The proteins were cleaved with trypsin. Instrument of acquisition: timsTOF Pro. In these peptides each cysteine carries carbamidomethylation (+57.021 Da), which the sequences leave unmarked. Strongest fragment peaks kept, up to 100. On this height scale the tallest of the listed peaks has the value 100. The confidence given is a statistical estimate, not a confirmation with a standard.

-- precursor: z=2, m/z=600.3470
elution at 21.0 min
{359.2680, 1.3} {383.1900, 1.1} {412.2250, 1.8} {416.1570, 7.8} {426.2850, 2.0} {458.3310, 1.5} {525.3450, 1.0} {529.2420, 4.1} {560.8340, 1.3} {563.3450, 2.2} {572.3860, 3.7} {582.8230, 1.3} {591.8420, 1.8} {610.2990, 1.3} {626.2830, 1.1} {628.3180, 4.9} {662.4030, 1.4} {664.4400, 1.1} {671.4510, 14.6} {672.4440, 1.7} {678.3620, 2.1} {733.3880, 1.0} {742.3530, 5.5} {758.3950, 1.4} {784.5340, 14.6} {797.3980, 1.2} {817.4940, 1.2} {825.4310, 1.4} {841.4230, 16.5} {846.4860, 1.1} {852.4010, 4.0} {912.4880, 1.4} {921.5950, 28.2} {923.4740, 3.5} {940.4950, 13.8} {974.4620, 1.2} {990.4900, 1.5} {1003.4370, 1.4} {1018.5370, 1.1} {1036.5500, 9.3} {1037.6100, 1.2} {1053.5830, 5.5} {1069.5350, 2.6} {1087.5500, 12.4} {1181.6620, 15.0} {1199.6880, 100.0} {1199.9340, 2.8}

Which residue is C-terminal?
K, lysine.

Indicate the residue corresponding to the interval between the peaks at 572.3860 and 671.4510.
Here the gap is 99.0650, a match for valine (V) with its residue mass of 99.0684.

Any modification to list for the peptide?
No.

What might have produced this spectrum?
YDHIVNVVIK
Conf.: high

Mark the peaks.
359.27 → y3
416.16 → b3
458.33 → y4
529.24 → b4
572.39 → y5
591.84 → precursor-NH3++
610.30 → b5-H2O
628.32 → b5
671.45 → y6
742.35 → b6
784.53 → y7
841.42 → b7
921.60 → y8
923.47 → b8-NH3
940.50 → b8
1036.55 → b9-NH3
1053.58 → b9
1199.69 → precursor

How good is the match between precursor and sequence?
Theoretical m/z 600.3428; mass error +7.0 ppm.

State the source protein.
Anoctamin-10 (AM587_10014325, A0A0W8C9W4), residues 851 to 860 (not unique: other genes encoding it, 4).

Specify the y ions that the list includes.
y3, y4, y5, y6, y7 and y8.

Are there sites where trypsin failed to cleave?
None present.